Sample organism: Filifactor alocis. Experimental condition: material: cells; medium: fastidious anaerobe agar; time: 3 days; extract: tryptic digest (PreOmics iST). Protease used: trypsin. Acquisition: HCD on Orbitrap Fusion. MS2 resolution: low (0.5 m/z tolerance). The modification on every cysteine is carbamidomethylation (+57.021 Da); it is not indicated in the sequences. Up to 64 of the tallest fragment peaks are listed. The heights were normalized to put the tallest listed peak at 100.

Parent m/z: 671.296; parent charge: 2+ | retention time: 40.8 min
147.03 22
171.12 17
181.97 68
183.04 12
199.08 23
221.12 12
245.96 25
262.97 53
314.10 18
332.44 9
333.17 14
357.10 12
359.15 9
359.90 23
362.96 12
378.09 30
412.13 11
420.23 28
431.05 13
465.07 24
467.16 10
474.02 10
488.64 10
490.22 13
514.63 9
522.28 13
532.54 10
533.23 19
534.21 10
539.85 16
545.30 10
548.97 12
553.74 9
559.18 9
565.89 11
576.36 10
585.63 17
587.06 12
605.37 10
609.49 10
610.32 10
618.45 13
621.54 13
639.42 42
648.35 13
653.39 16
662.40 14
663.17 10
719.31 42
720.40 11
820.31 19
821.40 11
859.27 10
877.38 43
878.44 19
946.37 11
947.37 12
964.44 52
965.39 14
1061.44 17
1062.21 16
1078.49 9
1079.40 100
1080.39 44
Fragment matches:
y1: 147.03
y2 or b2-NH3: 245.96
b2: 262.97
y3: 333.17
b3: 378.09
y4: 420.23
b4: 465.07
y5: 533.23
y7: 719.31
y7 M+1: 720.40
y8: 820.31
y8 M+1: 821.40
y9: 877.38
y9 M+1: 878.44
y10-H2O: 946.37
y10-NH3: 947.37
y10: 964.44
y10 M+1: 965.39
y11-H2O: 1061.44
y11: 1079.40
y11 M+1: 1080.39
Interpretation: DM[Oxidation]DSGTGELSSVK
P(correct): 0.99
Close rivals: n/a
Elemental formula: C52H88N14O25S; Bond coverage: 9 of 12; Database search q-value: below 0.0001; Taxon: Filifactor alocis; Observed mass: 1340.577 Da